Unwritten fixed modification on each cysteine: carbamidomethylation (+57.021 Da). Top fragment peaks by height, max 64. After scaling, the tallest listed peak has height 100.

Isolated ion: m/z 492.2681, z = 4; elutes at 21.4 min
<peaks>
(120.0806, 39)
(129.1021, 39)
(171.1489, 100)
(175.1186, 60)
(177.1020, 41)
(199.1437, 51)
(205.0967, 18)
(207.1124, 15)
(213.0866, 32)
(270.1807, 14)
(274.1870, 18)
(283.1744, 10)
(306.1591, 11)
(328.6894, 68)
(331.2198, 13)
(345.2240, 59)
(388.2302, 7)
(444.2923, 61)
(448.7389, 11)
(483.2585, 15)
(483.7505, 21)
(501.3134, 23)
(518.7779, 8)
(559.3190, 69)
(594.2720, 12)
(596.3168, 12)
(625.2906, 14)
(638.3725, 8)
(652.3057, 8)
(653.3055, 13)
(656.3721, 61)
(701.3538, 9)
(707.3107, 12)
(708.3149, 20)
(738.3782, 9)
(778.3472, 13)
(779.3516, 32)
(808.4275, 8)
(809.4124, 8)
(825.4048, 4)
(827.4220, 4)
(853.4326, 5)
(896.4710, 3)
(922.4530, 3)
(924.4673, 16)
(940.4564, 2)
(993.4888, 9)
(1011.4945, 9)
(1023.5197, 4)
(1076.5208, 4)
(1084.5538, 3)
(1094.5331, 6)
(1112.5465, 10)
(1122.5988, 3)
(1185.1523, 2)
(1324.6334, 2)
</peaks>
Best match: VVAYNKHGPGVSTPDVAVR (confident)
Molecular formula: C87H140N26O26; Theoretical neutral mass: 1965.0432 Da; Bonds covered: 9 of 18; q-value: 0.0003; Protein's organism: Homo sapiens; Residues whose order the peaks leave open: Y4-V11, S12-T13
Interpreted peaks: {"175.1186": "y1", "274.1870": "y2", "345.2240": "y3", "444.2923": "y4", "559.3190": "y5", "656.3721": "y6", "328.6894": "y6^2", "199.1437": "b2", "270.1807": "b3", "1122.5988": "b11", "896.4710": "b18^2", "827.4220": "y8-NH3", "596.3168": "b12-H2O^2", "171.1489": "a2", "213.0866": "int(PD)"}

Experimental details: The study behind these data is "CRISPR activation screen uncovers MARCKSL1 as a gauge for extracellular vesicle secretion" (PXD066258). Sample species: Homo sapiens. Proteins were proteolysed with trypsin. Acquired with HCD fragmentation.